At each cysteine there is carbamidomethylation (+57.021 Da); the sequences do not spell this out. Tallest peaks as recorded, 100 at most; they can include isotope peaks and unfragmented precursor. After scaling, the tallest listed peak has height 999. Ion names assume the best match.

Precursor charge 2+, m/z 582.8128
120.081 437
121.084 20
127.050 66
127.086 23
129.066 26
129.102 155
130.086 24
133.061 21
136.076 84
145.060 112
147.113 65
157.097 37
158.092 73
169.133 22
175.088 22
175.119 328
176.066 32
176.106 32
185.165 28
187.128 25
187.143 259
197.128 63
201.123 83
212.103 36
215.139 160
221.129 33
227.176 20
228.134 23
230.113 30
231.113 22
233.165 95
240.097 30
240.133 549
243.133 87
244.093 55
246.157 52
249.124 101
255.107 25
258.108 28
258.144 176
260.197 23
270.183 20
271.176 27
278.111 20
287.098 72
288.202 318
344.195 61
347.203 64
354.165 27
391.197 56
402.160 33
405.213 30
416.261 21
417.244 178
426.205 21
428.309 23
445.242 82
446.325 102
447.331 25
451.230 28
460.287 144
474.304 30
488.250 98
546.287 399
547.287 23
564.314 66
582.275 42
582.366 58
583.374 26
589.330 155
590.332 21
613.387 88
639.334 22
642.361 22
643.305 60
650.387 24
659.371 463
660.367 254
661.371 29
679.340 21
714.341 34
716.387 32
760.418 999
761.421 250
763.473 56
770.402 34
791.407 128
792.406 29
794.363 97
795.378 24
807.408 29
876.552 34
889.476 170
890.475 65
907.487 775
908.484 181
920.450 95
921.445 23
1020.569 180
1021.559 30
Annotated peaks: 120.081 is F immonium, 121.084 is F immonium isotope, 145.060 is b1, 158.092 is y1-NH3, 175.119 is y1, 187.143 is internal-TL-CO, 197.128 is internal-TL-H2O, 215.139 is internal-TL, 221.129 is internal-FT-CO, 231.113 is internal-FT-H2O, 240.133 is b2-H2O, 243.133 is internal-LE, 249.124 is internal-FT, 258.144 is b2, 271.176 is y2-NH3, 288.202 is y2, 405.213 is b3, 417.244 is y3, 445.242 is y7-H2O++, 488.250 is b4-H2O, 546.287 is y4, 547.287 is y4 isotope, 659.371 is y5, 760.418 is y6, 761.421 is y6 isotope, 889.476 is y7-H2O, 890.475 is y7-H2O isotope, 907.487 is y7, 908.484 is y7 isotope, 1020.569 is y8
Ranked matches:
1. [+43.0058]-TLFTLEELR - 0.99
Mods: carbamylation on the N-terminus | Precursor mass error: -6.5 ppm | Share of listed intensity explained: 66% | Cleavages seen: 8 of 8 | Taxon: Homo sapiens | Measured neutral mass: 1163.611 Da | Order not shown by the fragments: none

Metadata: Species of origin: Homo sapiens. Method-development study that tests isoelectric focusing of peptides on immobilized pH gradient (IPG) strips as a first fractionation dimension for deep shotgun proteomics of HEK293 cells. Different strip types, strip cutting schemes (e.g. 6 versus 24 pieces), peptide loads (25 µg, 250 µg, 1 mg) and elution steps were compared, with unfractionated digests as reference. Sample details: run type: fraction series; strain: HEK293; material: cells; dose: 250 µg peptide; fraction: 01. The enzyme used for digestion was trypsin. Tandem mass spectra were obtained by HCD.